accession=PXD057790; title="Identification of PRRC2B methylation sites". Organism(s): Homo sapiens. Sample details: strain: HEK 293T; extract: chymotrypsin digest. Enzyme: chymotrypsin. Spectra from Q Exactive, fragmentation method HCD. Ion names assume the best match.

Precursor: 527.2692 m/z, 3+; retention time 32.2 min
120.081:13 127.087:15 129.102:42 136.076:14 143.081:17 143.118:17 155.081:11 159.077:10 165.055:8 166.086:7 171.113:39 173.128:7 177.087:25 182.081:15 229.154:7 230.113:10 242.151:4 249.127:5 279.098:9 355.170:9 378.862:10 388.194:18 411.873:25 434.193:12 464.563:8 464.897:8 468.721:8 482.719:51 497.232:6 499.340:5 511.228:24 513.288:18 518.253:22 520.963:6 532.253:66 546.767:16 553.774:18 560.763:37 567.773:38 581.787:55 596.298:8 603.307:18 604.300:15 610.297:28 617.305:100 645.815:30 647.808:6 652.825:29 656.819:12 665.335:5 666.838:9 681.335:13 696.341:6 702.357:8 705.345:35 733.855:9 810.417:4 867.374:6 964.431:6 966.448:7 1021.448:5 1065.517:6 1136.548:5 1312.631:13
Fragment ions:
- 617.31: b11++
- 171.11: b2
- 567.77: b10++
- 705.35: y13++
- 177.09: y2
- 143.12: a2
- 1312.63: y12
- 656.82: y12++
- 159.08: y2-H2O
- 230.11: y3-H2O
- 733.86: y14++
- 666.84: b12++
- 702.36: b13++
- 647.81: y12-H2O++
- 696.34: y13-H2O++
- 242.15: internal VAA
Top candidate: LGPPESMREHVVAAS
ID confidence: very strong
Other contenders: none found
Calculated mass: 1578.7824 Da
Intensity explained: 31%
Bond coverage: 7 of 14
Observed mass: 1578.786 Da
Termini: one end was not made by the enzyme